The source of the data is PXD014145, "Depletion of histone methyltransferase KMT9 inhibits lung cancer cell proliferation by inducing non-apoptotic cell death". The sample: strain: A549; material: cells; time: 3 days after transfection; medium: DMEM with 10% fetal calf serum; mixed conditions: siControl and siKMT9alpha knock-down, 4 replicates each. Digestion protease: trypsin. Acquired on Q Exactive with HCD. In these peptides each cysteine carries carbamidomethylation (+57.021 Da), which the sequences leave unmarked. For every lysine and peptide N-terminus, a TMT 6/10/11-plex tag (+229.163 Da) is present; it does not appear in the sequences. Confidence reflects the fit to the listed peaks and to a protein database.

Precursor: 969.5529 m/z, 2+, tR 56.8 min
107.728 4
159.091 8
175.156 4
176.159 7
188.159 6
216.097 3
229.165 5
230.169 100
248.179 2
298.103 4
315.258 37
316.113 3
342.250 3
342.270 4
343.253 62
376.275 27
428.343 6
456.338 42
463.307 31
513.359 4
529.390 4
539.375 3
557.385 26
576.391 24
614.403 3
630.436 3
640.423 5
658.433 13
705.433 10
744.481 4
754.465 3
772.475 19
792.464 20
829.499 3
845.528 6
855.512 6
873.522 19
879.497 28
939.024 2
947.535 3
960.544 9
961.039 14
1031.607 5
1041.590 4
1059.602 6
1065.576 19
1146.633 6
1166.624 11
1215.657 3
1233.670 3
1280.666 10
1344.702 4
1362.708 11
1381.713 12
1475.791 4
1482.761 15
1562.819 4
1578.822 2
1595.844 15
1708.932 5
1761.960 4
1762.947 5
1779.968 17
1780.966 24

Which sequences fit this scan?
{"ILTTNTWSSELSK": "near certain"}

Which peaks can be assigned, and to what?
| m/z | ion |
|---|---|
| 230.169 | cleaved tag |
| 343.253 | b1 |
| 456.338 | b2 |
| 315.258 | a1 |
| 463.307 | y2 |
| 879.497 | y6 |
| 376.275 | y1 |
| 557.385 | b3 |
| 576.391 | y3 |
| 792.464 | y5 |
| 772.475 | b5 |
| 1065.576 | y7 |
| 873.522 | b6 |
| 1595.844 | y12 |
| 1482.761 | y11 |
| 961.039 | parent-NH3(2+) |
| 658.433 | b4 |
| 1381.713 | y10 |
| 1166.624 | y8 |
| 1362.708 | b10 |
| 705.433 | y4 |
| 1280.666 | y9 |
| 960.544 | parent-H2O(2+) |
| 159.091 | immonium W |
| 1146.633 | b8 |
| 845.528 | a6 |
| 1059.602 | b7 |
| 428.343 | a2 |
| 855.512 | b6-H2O |
| 1031.607 | a7 |
| 640.423 | b4-H2O |
| 1475.791 | b11 |
| 744.481 | a5 |
| 529.390 | a3 |
| 1562.819 | b12 |
| 1344.702 | b10-H2O |
| 1041.590 | b7-H2O |
| 1215.657 | b9-H2O |
| 754.465 | b5-H2O |
| 539.375 | b3-H2O |
| 630.436 | a4 |
| 1233.670 | b9 |
| 216.097 | internal-TN |
| 1578.822 | y12-NH3 |

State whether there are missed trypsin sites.
No missed sites.

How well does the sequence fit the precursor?
The theoretical value, m/z 969.5510, yields a relative error of +1.9 ppm.

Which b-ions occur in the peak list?
b1, b2, b3, b4, b5, b6, b7, b8, b9, b10, b11 and b12.

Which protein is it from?
UDP-glucose 6-dehydrogenase (UGDH, O60701), residues 208 to 220.